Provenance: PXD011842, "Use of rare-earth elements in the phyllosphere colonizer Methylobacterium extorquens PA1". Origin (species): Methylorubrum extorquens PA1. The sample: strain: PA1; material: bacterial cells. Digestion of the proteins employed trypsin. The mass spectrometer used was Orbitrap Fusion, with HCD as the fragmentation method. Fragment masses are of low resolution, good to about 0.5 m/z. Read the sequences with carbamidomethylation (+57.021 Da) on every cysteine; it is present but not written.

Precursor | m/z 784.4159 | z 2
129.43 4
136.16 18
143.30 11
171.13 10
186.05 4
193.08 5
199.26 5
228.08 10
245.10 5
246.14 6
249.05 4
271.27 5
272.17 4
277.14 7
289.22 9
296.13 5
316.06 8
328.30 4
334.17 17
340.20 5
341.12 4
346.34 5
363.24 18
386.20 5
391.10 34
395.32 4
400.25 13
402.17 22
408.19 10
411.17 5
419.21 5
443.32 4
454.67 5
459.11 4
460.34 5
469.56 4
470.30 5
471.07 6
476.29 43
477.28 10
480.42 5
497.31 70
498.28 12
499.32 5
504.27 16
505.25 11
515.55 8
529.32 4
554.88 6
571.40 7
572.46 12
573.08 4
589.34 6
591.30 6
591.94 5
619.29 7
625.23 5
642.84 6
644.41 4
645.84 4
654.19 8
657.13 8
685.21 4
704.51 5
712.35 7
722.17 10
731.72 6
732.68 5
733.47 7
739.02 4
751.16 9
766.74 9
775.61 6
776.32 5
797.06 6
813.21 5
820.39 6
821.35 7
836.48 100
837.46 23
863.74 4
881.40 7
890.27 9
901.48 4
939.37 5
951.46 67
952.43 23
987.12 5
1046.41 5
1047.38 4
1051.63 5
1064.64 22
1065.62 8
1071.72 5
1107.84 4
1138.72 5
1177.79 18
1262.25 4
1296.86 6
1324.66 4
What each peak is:
Imm-Y	136.16
b2	171.13
b3	228.08
y2	246.14
a4	363.24
b4	391.10
y4	400.25
y9²⁺ or a5	476.29
y5	497.31
y5+i	498.28
b5	504.27
y8	836.48
y8+i	837.46
y9	951.46
y9+i	952.43
y10	1064.64
y10+i	1065.62
y11	1177.79
Best hit: GLGYLIDPNQPPGRA
Reliability: firm
Modified residues: none
Formula: C70H110N20O21
Theoretical neutral mass: 1566.8154 Da
Bonds covered: 9 of 14
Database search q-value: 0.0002
Protein match: Putative DNA-binding response regulator in two-component regulatory system (TK0001_4608, A0A2N9AVE5)
Position in protein: 211-225
Protein's organism: Methylorubrum extorquens
Neutral mass: 1566.817 Da